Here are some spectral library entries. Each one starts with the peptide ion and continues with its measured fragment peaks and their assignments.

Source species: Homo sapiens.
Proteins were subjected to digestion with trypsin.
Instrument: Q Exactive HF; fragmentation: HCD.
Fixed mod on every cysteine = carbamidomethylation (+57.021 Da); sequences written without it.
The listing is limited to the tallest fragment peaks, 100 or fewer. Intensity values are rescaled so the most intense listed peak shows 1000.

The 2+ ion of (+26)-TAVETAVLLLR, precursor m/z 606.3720
#1 120.08 (int. 280)
#2 127.09 (int. 231)
#3 129.10 (int. 160)
#4 130.09 (int. 49)
#5 136.08 (int. 37)
#6 141.10 (int. 29)
#7 143.12 (int. 121)
#8 147.11 (int. 65)
#9 155.08 (int. 264) [int(TA-H2O)]
#10 155.09 (int. 30)
#11 169.10 (int. 39)
#12 169.13 (int. 92)
#13 171.11 (int. 1000) [a2]
#14 171.12 (int. 31)
#15 173.09 (int. 67) [int(TA)]
#16 173.13 (int. 45)
#17 175.12 (int. 251) [y1]
#18 181.10 (int. 30) [b2-H2O]
#19 183.15 (int. 39)
#20 183.19 (int. 55)
#21 185.09 (int. 28)
#22 185.13 (int. 46)
#23 185.16 (int. 64) [int(VL-CO)]
#24 187.11 (int. 37)
#25 195.08 (int. 31)
#26 195.11 (int. 27)
#27 197.13 (int. 67)
#28 199.11 (int. 989) [b2]
#29 199.12 (int. 36)
#30 199.18 (int. 53) [int(LL-CO)]
#31 201.12 (int. 91) [int(VE-CO)]
#32 211.18 (int. 705)
#33 211.19 (int. 32)
#34 213.09 (int. 28)
#35 213.16 (int. 68) [int(VL)]
#36 215.14 (int. 65)
#37 226.12 (int. 76)
#38 227.14 (int. 27)
#39 227.17 (int. 28) [int(LL)]
#40 229.12 (int. 64) [int(VE)]
#41 239.17 (int. 331)
#42 241.15 (int. 54)
#43 243.13 (int. 46)
#44 243.14 (int. 34)
#45 244.13 (int. 31)
#46 254.15 (int. 86) [int(TAV-H2O)]
#47 260.20 (int. 26)
#48 261.16 (int. 121)
#49 262.16 (int. 27)
#50 269.15 (int. 56)
#51 270.18 (int. 69) [a3]
#52 271.18 (int. 99) [y2-NH3]
#53 272.16 (int. 43) [int(TAV)]
#54 282.18 (int. 32)
#55 284.12 (int. 42) [int(ETA-H2O)]
#56 284.16 (int. 33)
#57 284.20 (int. 39) [int(AVL)]
#58 288.20 (int. 50) [y2]
#59 298.14 (int. 44)
#60 298.18 (int. 137) [b3]
#61 300.19 (int. 39)
#62 302.13 (int. 44) [int(ETA)]
#63 305.18 (int. 27)
#64 312.16 (int. 31)
#65 332.19 (int. 83)
#66 342.20 (int. 29)
#67 355.20 (int. 53)
#68 368.22 (int. 258)
#69 383.19 (int. 61)
#70 384.26 (int. 40) [y3-NH3]
#71 385.24 (int. 51) [int(TAVL)]
#72 401.20 (int. 75) [int(AVET)]
#73 401.29 (int. 59) [y3]
#74 411.22 (int. 47)
#75 427.22 (int. 40) [b4]
#76 429.23 (int. 40)
#77 433.24 (int. 158)
#78 481.30 (int. 42)
#79 496.28 (int. 28)
#80 498.33 (int. 26)
#81 500.27 (int. 30)
#82 510.25 (int. 27) [b5-H2O]
#83 514.28 (int. 28)
#84 514.37 (int. 107) [y4]
#85 541.31 (int. 32)
#86 546.32 (int. 54)
#87 581.30 (int. 31) [b6-H2O]
#88 613.44 (int. 143) [y5]
#89 633.36 (int. 107)
#90 684.47 (int. 231) [y6]
#91 732.42 (int. 105)
#92 741.50 (int. 31)
#93 785.52 (int. 555) [y7]
#94 845.51 (int. 46)
#95 896.55 (int. 130) [y8-H2O]
#96 914.56 (int. 652) [y8]
#97 974.55 (int. 60)
#98 1013.63 (int. 424) [y9]
#99 1084.67 (int. 30) [y10]
#100 1180.04 (int. 59)
Confidence in the match: 85%